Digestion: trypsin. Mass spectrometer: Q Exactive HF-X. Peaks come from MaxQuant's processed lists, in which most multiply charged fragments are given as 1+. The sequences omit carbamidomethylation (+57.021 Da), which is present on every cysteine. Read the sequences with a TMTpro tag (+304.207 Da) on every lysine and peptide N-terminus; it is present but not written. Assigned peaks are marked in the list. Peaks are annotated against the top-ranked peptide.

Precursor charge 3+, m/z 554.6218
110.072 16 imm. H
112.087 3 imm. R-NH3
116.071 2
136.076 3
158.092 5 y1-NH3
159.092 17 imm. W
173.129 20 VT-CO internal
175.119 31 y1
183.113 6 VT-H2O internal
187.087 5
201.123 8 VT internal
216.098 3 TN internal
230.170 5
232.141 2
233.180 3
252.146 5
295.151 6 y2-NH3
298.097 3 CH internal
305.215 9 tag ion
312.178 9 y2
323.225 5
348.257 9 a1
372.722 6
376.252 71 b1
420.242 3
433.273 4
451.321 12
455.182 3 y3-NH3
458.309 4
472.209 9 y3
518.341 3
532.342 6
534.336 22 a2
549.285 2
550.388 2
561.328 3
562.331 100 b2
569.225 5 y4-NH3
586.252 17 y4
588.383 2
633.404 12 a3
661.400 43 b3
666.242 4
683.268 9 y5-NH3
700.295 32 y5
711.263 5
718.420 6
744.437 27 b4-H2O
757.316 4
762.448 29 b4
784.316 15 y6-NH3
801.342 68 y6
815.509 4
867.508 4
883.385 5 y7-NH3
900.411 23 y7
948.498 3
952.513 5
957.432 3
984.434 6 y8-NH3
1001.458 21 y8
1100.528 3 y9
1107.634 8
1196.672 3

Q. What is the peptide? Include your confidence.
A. AWVTVTNNCHR 99%

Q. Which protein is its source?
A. Titin (TTN, A0A9F5I8Y1), residues 25615 to 25625.

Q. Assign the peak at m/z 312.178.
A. At m/z 312.178 the ion is y2, which denotes the last 2 residues (HR), charge 1+.

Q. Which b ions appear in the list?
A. b1, b2, b3 and b4.

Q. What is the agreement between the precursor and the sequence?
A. We calculate m/z 554.6216, so the error is +0.4 ppm.